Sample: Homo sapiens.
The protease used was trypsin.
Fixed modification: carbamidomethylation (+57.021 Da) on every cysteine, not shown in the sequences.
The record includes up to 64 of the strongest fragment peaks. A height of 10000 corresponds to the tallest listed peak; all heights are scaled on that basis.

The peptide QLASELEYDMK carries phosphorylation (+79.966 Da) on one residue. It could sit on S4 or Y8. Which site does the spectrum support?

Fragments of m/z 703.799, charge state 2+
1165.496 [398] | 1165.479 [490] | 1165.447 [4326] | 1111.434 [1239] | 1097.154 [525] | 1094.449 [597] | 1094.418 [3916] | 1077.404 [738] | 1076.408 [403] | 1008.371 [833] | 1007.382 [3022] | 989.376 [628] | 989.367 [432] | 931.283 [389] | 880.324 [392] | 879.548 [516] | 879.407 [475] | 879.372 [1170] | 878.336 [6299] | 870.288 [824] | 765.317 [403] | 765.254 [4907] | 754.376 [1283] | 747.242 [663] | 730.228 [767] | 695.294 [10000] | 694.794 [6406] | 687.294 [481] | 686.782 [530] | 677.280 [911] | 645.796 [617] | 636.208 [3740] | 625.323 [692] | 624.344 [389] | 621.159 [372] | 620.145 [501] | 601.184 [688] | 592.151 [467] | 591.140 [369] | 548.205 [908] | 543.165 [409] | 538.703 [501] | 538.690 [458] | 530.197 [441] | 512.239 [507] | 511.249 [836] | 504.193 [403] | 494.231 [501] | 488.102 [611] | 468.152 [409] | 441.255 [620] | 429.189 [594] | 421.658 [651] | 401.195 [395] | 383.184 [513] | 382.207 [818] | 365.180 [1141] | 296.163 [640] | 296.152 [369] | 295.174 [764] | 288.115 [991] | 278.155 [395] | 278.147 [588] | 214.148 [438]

The modification sits at Y8, so the peptide is QLASELEY(+79.97)DMK. It is Y8, and not S4, that fits y4 at 636.208, y5 at 765.254 and y6 at 878.336.

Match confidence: secure, 99%
Identified fragments:
y2: 278.155
y4: 636.208
y5: 765.254
y6: 878.336
y7: 1007.382
y7++: 504.193
y8: 1094.418
y9: 1165.447
y5-H2O: 747.242
y7-H2O: 989.367
y8-H2O: 1076.408
y8-H2O++: 538.703
b3-H2O: 295.174
b3-NH3: 296.163
b4-H2O: 382.207
b5-H2O: 511.249
b5-NH3: 512.239
b6-H2O: 624.344
b6-NH3: 625.323
b9-H2O: 1111.434
parent-H2O++: 694.794
parent-NH3++: 695.294